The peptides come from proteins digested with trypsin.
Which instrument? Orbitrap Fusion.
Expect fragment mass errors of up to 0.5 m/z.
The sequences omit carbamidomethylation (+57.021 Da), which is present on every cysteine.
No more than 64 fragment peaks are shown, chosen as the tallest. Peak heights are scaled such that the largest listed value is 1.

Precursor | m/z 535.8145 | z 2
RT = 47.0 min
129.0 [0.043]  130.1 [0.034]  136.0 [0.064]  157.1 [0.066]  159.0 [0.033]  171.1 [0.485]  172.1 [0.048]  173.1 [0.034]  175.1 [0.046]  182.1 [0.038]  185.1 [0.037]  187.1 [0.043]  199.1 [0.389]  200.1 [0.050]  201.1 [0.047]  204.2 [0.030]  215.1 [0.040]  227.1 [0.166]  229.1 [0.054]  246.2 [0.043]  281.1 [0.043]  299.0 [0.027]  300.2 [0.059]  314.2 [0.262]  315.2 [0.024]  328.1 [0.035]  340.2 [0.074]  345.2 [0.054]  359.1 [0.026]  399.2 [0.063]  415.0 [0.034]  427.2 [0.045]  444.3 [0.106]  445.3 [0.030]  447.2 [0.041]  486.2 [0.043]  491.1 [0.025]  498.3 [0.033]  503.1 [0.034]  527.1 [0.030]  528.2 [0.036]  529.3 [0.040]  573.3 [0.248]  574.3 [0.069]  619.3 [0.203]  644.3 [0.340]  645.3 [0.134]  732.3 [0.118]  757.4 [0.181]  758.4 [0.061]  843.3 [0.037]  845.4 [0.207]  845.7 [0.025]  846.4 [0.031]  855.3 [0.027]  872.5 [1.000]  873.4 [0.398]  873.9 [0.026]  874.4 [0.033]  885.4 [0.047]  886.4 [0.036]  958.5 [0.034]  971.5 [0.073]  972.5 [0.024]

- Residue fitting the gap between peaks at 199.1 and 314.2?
  The gap comes to 115.1. The residue that fits is aspartate (D), residue mass 115.0.

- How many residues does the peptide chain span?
  It contains 10 residues.

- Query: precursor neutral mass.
  (m/z − 1.00728) × 2 = 1069.614 Da.

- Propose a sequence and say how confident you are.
  VVDLAEVVAR
Probability correct: 99%

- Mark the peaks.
  y8 at 872.5 | a2 at 171.1 | y8 iso1 at 873.4 | b2 at 199.1 | y6 at 644.3 | b3 at 314.2 | y5 at 573.3 | y7 at 757.4 | y6 iso1 at 645.3 | y4 at 444.3 | y9 at 971.5 | y5 iso1 at 574.3 | y1-H2O at 157.1 | a4 at 399.2 | y7 iso1 at 758.4 | y3 at 345.2 | y2-NH3 at 229.1 | y1 at 175.1 | y9^2 at 486.2 | y2 at 246.2 | y3-NH3 at 328.1 | b5 at 498.3 | y4 iso1 at 445.3 | y9 iso1 at 972.5

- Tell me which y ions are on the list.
  y1, y2, y3, y4, y5, y6, y7, y8 and y9.

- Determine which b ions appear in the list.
  b2, b3 and b5.

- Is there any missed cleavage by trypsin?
  Missed cleavages: none.

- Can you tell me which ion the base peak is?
  That's y8 at m/z 872.5, in other words the last 8 residues (DLAEVVAR), charge 1+.